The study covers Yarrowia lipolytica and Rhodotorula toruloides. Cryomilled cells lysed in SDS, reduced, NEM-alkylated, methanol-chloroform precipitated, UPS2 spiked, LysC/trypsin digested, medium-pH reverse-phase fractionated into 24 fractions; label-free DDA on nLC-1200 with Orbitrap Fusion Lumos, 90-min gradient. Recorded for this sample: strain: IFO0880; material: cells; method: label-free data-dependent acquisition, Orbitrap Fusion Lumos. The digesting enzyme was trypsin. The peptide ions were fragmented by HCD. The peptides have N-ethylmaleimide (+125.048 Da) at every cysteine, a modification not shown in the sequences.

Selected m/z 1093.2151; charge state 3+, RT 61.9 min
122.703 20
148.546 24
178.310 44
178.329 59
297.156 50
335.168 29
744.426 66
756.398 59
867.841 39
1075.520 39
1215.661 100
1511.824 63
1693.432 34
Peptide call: SSEPHIFASLDNAPSAAAPAQPTSSVPVQTATK
P(correct): 60%
Competing matches: none of these [40%]
Neutral mass: 3276.623 Da
Fragment ions: y12 1215.66; y7 744.43; y15 1511.82; y15^2+ 756.40; PAQ internal 297.16